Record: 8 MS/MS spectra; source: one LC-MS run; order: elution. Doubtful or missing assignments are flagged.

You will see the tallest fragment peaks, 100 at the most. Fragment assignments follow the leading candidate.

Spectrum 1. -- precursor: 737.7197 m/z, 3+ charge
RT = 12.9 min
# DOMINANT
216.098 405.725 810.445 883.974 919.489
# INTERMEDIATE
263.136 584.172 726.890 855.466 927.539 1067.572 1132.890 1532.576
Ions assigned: 810.45 y7 | 405.73 y7(2+) | 1067.57 y9 | 726.89 y13(2+) | 855.47 y15(2+) | 883.97 y16(2+) | 919.49 y17(2+) | 216.10 internal SQ
Match: SASQAGSK(ac)SQAVEKPPSEKPR, 0.90
Observed mass: 2210.137 Da

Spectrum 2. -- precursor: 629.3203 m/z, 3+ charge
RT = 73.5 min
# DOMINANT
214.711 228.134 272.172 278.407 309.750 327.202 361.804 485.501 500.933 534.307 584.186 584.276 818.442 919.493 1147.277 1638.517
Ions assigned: 272.17 y2 | 534.31 y4 | 818.44 y7 | 919.49 y8 | 228.13 b2 | 327.20 b3
Match: INVYYNEATGGK(ac)YVPR, 0.90
Observed mass: 1884.939 Da

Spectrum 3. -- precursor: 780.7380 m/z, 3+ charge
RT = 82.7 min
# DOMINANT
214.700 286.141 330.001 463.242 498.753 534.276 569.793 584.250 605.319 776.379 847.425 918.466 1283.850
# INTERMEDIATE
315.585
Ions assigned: 776.38 y8 | 847.43 y9 | 918.47 y10 | 286.14 b2 | 463.24 b8(2+) | 498.75 b9(2+) | 534.28 b10(2+) | 569.79 b11(2+) | 605.32 b12(2+)
Match: DK(ac)LAQQQAAAAAAAAAAASQQGSAK, 0.70 or (ac)-DKLAQQQAAAAAAAAAAASQQGSAK, 0.20
Observed mass: 2339.192 Da

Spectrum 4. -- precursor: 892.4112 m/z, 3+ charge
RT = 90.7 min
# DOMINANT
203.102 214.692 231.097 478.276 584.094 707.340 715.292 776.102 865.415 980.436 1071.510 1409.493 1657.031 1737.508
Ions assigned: 478.28 y4 | 707.34 y6 | 865.42 y8 | 980.44 y9 | 231.10 b2 | 203.10 a2
Match: TEMDWVLK(ac)HSGPNSADSANDGFVR, 0.60
Observed mass: 2674.212 Da

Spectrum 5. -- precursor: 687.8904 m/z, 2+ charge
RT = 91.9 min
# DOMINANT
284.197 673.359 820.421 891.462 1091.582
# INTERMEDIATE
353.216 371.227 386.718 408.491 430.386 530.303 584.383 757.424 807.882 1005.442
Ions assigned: 673.36 y7 | 820.42 y8 | 891.46 y9 | 1091.58 y11 | 284.20 b2 | 371.23 b3 | 353.22 b3-H2O
Match: LK(ac)SIAFPSIGSGR, 0.90
Observed mass: 1373.766 Da

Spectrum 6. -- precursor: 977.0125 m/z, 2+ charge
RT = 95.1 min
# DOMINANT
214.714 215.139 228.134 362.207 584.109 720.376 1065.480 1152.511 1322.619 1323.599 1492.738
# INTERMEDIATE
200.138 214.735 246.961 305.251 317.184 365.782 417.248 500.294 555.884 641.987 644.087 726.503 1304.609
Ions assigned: 720.38 y6 | 1065.48 y9 | 1152.51 y10 | 1322.62 y12 | 1492.74 y13 | 215.14 b2 | 362.21 b3 | 1304.61 y12-H2O | 200.14 internal K(ac)G-CO | 228.13 internal K(ac)G | 417.25 internal FVK(ac)
Match: TLFVK(ac)GLSEDTTEETLK, 0.90
Observed mass: 1952.010 Da

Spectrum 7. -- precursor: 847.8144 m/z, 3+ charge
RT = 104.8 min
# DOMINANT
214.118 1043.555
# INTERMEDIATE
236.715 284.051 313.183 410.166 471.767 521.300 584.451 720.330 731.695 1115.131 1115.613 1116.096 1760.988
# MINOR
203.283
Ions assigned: 720.33 y6 | 1043.56 y9 | 1115.13 y21(2+) | 214.12 b2 | 313.18 b3
Match: VNVPVIGGHAGK(ac)TIIPLISQC(cam)TPK, 0.60
Observed mass: 2540.421 Da

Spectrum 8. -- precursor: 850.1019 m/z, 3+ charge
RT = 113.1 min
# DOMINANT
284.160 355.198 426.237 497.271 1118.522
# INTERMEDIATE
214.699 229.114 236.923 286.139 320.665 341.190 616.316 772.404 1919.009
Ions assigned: 341.19 y3 | 616.32 y5 | 772.40 y7 | 1118.52 y10 | 284.16 b2 | 355.20 b3 | 426.24 b4 | 497.27 b5 | 286.14 internal GID
Match: (ac)-AK(ac)AAAIGIDLGTTYSC(cam)VGVFQHGK, 0.90
Observed mass: 2547.284 Da

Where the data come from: The sample comes from Homo sapiens. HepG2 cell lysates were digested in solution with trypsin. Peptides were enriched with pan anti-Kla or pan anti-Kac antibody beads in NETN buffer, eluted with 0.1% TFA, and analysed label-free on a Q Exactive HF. Proteins were cut into peptides with trypsin. The fragmentation method was HCD, and the measurements were made on Q Exactive HF.